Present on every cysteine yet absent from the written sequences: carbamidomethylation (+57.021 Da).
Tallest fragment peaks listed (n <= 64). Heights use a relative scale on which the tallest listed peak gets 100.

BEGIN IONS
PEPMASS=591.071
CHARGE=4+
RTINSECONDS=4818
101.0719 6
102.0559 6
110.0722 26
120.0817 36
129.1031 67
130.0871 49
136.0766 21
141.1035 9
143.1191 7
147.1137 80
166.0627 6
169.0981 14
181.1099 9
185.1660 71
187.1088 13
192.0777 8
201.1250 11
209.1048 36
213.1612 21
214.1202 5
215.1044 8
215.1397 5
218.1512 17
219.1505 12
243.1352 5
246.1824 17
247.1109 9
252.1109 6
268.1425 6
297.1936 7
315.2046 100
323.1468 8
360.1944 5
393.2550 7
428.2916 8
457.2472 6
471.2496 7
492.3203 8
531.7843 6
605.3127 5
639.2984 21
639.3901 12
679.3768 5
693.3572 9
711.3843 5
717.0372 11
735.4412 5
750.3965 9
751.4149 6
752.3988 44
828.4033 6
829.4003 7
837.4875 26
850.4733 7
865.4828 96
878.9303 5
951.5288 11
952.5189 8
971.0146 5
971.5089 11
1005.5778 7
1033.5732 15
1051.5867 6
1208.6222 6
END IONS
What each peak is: 147.1137 y1, 246.1824 y2, 393.2550 y3, 492.3203 y4, 735.4412 y6, 850.4733 y7, 951.5288 y8, 1208.6222 y10, 971.0146 y16^2+, 693.3572 y17^3+, 717.0372 y18^3+, 213.1612 b2, 471.2496 b8^2+, 129.1031 y1-H2O, 130.0871 y1-NH3, 531.7843 y9-NH3^2+, 185.1660 a2, 323.1468 internal-AHN, 101.0719 imm Q, 102.0559 imm E, 110.0722 imm H, 120.0817 imm F, 136.0766 imm Y, 971.5089 y16^2+ iso1
Proposed sequence: LVAHNYKDVLEQTDKDVFVK (prob. 0.99)
Modified residues: none; Molecular formula: C107H169N27O33; Calculated mass: 2360.2376 Da; Backbone bonds with an ion: 12 of 19; Precursor neutral mass: 2360.255 Da; Residues the ladder does not order: L1-V2, N5-D8, V9-L10, E11-Q12, K15-D16

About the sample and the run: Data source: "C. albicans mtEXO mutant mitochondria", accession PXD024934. Material from Candida albicans was analysed. Sample conditions: material: isolated mitochondria; extract: FASP trypsin digest. Peptides were generated by digestion with trypsin. Instrument = LTQ Orbitrap Elite; fragmentation = HCD.